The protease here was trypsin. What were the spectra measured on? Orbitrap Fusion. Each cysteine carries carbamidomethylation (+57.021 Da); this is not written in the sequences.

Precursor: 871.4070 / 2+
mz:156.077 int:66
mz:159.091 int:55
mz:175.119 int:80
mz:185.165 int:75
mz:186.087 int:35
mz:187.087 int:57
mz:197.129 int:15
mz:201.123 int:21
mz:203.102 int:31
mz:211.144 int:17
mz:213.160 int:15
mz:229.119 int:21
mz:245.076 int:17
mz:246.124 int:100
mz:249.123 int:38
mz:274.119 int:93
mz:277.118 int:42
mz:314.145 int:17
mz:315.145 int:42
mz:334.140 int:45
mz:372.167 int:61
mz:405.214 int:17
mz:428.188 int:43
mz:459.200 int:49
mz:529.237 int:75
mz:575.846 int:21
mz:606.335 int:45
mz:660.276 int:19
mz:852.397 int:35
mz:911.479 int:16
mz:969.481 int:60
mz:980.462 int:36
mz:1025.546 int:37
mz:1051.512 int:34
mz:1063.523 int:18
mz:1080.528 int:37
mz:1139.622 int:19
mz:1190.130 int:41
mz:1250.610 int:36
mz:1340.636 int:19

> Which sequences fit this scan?
  SWQGWQVPLMTNSAH, 99%

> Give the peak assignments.
a2: 246.124
b2: 274.119
y5: 529.237
y1: 156.077
int. WQG: 372.167
y9: 969.481
imm. W: 159.091
b4: 459.200
y4: 428.188
int. WQ: 315.145
y10-17: 1080.528
int. QG: 186.087
y8-18: 852.397
y6: 660.276
y12: 1340.636
int. PL: 211.144
y3: 314.145
int. VP: 197.129